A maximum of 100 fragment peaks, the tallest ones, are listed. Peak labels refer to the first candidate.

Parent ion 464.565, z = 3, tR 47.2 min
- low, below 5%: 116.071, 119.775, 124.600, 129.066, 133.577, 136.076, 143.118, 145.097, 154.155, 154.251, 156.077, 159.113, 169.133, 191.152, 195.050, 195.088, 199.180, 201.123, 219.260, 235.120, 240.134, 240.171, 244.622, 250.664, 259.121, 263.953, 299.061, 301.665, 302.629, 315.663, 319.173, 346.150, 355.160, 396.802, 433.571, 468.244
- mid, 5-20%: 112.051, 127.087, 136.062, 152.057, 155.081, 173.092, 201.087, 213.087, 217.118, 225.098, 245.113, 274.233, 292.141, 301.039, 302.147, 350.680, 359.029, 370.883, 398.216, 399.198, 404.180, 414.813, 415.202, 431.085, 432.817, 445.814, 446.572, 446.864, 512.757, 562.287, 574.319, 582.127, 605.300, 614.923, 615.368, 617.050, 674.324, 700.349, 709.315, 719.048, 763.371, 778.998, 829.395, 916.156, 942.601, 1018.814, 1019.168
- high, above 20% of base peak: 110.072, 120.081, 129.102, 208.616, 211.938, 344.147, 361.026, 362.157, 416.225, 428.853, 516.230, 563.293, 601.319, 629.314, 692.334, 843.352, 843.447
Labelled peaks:
319.173 y3+
416.225 y4+
208.616 y4++
563.293 y5+
692.334 y6+
763.371 y7+
225.098 b2+
362.157 b3+
516.230 b5+
629.314 b6+
700.349 b7+
350.680 b7++
829.395 b8+
415.202 b8++
302.147 y3-NH3+
398.216 y4-H2O+
399.198 y4-NH3+
674.324 y6-H2O+
344.147 b3-H2O+
601.319 a6+
127.087 int. PG-CO
155.081 int. PG
173.092 int. AE-CO
201.087 int. AE
235.120 int. HP
292.141 int. HPG
468.244 int. PGIAE
110.072 imm(H)
120.081 imm(F)
Match: SHHPGIAEFPSRG
Posterior probability: 0.99
Mods: none
Calculated monoisotopic mass: 1390.6742 Da
Cleavages seen: 8 of 12
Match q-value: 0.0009
Species: Homo sapiens
Precursor neutral mass: 1390.673 Da
Order taken from the database: S1-H2, P4-G5, S11-G13

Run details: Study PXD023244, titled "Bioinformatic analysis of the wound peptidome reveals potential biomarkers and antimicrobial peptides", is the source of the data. Organism: Homo sapiens. Recorded for this sample: material: wound fluid; method: Q Exactive HF-X, label free, data-dependent acquisition. The peptides went into the measurement without being digested by a protease.